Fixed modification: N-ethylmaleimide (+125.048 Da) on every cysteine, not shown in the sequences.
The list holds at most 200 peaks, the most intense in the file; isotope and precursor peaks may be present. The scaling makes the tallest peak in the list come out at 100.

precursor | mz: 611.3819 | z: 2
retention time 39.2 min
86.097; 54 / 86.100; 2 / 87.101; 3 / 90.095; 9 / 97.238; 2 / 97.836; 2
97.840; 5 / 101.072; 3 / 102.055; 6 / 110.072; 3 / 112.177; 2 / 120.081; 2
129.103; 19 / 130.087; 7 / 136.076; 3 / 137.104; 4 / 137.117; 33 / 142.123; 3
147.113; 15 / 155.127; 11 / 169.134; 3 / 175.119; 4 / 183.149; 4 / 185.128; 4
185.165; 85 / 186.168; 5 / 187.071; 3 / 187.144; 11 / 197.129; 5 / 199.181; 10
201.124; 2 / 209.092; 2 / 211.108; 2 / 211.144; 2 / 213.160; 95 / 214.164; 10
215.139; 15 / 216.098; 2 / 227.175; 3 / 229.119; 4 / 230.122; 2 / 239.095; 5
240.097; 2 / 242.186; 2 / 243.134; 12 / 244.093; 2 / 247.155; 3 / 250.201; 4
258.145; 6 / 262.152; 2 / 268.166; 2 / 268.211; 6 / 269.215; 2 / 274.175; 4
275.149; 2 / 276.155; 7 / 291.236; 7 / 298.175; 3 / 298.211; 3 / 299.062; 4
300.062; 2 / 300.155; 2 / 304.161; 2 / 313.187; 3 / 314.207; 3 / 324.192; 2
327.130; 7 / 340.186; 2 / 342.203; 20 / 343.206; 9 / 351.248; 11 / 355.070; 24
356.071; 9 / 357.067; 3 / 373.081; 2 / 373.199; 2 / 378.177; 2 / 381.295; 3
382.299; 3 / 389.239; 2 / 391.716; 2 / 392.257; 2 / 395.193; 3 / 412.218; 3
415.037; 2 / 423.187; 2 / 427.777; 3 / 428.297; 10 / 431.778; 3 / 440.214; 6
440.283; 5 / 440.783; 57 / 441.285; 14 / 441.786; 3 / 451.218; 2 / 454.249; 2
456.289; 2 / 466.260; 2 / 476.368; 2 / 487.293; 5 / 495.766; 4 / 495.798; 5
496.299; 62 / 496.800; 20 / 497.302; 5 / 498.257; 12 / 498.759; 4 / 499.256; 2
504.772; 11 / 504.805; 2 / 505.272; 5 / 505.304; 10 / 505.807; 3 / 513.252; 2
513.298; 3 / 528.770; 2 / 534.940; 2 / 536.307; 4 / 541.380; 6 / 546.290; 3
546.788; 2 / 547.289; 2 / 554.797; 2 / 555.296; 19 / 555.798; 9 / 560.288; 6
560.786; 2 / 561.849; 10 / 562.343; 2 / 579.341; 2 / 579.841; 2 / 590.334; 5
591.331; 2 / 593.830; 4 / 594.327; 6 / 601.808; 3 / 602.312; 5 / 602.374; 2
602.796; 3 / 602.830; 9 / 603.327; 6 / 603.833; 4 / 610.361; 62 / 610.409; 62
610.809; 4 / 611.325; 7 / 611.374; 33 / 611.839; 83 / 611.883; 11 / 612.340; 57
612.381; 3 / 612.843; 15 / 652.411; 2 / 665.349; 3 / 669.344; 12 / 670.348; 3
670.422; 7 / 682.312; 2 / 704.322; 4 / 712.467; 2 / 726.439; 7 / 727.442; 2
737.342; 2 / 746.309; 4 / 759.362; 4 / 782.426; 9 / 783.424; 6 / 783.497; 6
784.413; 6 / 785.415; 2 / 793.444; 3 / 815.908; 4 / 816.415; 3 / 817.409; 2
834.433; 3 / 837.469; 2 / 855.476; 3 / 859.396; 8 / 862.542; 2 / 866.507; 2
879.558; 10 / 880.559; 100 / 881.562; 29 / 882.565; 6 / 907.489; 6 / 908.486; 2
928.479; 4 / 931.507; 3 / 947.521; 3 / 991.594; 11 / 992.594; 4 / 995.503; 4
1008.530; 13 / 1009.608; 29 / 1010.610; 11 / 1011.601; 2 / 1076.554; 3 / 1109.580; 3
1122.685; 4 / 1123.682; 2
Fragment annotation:
880.559 y7
213.160 b2
185.165 a2
496.299 y8-H2O++
440.783 y7++
86.097 immonium L/I
137.117 y1-H2O
881.562 y7 M+1
1009.608 y8
496.800 y8-H2O++ M+1
342.203 b3
215.139 LE-CO internal
441.285 y7++ M+1
243.134 LE internal
1010.610 y8 M+1
155.127 y1
991.594 y8-H2O
214.164 b2 M+1
561.849 y9++
428.297 y3
505.304 y8++
343.206 b3 M+1
726.439 PIEIHK[Label:13C(6)15N(2)] internal
670.422 y5
291.236 y2
541.380 y4
102.055 immonium E
882.565 y7 M+2
497.302 y8-H2O++ M+2
186.168 a2 M+1
590.334 PIEIH internal
1122.685 y9
274.175 HK[Label:13C(6)15N(2)] internal
992.594 y8-H2O M+1
183.149 PI-CO internal
110.072 immonium H
441.786 y7++ M+2
505.807 y8++ M+1
431.778 y7-H2O++
87.101 immonium L/I M+1
314.207 a3
211.144 PI internal
862.542 y7-H2O
602.374 precursor-H2O++
324.192 b3-H2O
727.442 PIEIHK[Label:13C(6)15N(2)] internal M+1
652.411 y5-H2O
392.257 y6++
1123.682 y9 M+1
340.186 LEP internal
Peptide candidates:
- VLEPIEIHK[Label:13C(6)15N(2)]K[Label:13C(6)15N(2)] - high
Monoisotopic mass: 1220.7464 Da; Bonds covered: 9 of 9; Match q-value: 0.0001; Protein: Eukaryotic translation initiation factor 3 subunit L (eIF3l, Q9VTU4); Position in protein: 264-273; Species: Drosophila melanogaster; Observed mass: 1220.749 Da

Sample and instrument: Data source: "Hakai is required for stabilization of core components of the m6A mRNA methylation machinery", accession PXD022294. The sample analysed here came from Drosophila melanogaster. Sample conditions: strain: S2R+; material: cells; silac mix: Hakai knockdown (heavy) vs lacZ control knockdown (light), forward. Digest: trypsin. The instrument in this experiment was Q Exactive Plus; ions were fragmented by HCD.